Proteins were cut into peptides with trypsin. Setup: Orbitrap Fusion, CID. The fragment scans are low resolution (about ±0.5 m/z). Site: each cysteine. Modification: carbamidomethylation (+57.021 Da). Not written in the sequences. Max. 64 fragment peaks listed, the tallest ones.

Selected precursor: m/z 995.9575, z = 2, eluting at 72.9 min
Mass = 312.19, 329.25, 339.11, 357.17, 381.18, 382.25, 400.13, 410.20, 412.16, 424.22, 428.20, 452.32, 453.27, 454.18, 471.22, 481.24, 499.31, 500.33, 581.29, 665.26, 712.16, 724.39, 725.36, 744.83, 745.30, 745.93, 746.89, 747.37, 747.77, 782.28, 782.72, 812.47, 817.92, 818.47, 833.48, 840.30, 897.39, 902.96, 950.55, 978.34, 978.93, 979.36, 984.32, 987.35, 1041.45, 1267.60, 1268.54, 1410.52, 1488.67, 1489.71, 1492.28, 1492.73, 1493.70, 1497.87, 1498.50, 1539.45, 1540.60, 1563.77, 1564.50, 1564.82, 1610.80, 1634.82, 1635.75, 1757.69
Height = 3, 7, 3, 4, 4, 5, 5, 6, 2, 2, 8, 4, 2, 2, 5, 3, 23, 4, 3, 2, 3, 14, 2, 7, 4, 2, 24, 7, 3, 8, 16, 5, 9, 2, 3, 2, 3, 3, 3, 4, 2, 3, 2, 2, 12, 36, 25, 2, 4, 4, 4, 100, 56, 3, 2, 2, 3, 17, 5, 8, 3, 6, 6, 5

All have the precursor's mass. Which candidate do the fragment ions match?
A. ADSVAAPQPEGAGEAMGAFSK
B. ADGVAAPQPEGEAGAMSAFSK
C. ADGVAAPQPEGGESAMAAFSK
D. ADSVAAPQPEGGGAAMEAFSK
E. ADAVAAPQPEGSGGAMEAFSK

ADAVAAPQPEGSGGAMEAFSK, labeled E.

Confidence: 0.99
Assignments:
381.18 y3
452.32 y4
581.29 y5
840.30 y8
897.39 y9
1041.45 y11
1267.60 y13
1492.73 y15
746.89 y15++
1563.77 y16
782.72 y16++
1634.82 y17
817.92 y17++
902.96 y19++
357.17 b4
428.20 b5
499.31 b6
724.39 b8
950.55 b10
1610.80 b18
1757.69 b19
339.11 b4-H2O
410.20 b5-H2O
481.24 b6-H2O
329.25 a4
471.22 a6
500.33 b6 M+1
725.36 b8 M+1
1268.54 y13 M+1
1493.70 y15 M+1
1635.75 y17 M+1